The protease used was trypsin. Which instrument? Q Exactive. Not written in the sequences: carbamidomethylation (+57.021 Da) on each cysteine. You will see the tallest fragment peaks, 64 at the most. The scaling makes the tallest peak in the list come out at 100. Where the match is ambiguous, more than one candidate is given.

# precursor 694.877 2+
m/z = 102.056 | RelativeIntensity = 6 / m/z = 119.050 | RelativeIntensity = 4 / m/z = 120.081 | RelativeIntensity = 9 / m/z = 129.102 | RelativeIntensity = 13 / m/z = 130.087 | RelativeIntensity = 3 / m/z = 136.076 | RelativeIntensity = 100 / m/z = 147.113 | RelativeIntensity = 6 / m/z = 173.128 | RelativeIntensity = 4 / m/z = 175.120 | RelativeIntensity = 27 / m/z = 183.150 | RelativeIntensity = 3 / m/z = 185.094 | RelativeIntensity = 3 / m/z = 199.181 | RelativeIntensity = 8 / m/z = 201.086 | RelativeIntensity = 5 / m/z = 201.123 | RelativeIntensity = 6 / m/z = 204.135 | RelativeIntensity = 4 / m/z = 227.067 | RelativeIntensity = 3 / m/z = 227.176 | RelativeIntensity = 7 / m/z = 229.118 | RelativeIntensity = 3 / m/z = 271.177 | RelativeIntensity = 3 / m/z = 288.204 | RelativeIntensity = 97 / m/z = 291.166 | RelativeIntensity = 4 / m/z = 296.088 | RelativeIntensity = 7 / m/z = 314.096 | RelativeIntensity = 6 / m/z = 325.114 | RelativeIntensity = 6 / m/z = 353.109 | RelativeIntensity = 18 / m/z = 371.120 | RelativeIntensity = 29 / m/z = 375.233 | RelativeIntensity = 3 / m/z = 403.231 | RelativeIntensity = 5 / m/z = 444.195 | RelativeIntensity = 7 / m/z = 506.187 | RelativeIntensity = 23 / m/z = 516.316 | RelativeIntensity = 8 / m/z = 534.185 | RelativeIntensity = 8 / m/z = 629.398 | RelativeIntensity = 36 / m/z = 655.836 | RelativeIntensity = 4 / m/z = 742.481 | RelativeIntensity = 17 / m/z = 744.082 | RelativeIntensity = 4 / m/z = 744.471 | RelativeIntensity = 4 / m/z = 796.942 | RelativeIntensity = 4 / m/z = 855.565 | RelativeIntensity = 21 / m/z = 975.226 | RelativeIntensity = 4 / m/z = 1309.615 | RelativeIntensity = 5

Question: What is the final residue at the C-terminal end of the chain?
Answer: R (arginine).

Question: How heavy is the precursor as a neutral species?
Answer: M = (m/z − 1.00728) × 2 = 1387.739 Da.

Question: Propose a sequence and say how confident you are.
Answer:
1. (pyro)-QDSGYLILLDIR (0.99)

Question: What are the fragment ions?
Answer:
175.120  y1
288.204  y2
403.231  y3
516.316  y4
629.398  y5
742.481  y6
855.565  y7
227.067  b2
314.096  b3
371.120  b4
534.185  b5
271.177  y2-NH3
296.088  b3-H2O
353.109  b4-H2O
506.187  a5
199.181  internal LI-CO
201.123  internal LD-CO
227.176  internal LI
229.118  internal LD
136.076  immonium Y

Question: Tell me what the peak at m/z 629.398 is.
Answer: At m/z 629.398 the ion is y5, which denotes the last 5 residues (LLDIR), charge 1+.

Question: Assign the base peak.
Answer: m/z 136.076 is identified as immonium Y, representing the immonium ion of tyrosine.

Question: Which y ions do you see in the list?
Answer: y1, y2, y3, y4, y5, y6 and y7.